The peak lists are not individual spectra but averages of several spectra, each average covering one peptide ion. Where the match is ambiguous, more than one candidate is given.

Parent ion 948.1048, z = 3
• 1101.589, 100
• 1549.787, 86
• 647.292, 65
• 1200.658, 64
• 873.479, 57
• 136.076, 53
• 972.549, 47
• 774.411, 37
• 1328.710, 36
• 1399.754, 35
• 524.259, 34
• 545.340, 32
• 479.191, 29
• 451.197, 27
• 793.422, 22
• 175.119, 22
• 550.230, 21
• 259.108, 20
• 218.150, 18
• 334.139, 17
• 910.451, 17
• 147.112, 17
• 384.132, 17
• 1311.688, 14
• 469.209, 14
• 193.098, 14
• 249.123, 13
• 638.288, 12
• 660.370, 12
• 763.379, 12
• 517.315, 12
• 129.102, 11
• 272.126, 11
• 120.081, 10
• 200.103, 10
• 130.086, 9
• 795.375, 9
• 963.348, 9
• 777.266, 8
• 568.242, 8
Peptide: KGDVLNYDEVMERMDHFMDWLAK
Estimated probability: 90%
Modifications: none
Theoretical neutral mass: 2841.2924 Da
Intensity explained: 28%
Protein: Formate acetyltransferase 1 (pflB, P09373)
Species: Escherichia coli
Residues whose order the peaks leave open: K1-R13, M14-D15, M18-D19, W20-L21
Fragment assignments: 147.11 = y1, 218.15 = y2, 517.32 = y4, 763.38 = y6, 910.45 = y7, 524.26 = y8(2+), 647.29 = y10(2+), 129.10 = y1-H2O, 130.09 = y1-NH3, 638.29 = y10-H2O(2+), 272.13 = GDV internal, 384.13 = MDH internal, 120.08 = imm. F, 136.08 = imm. Y

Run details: Species: Escherichia coli. MS2 fragmentation method: HCD.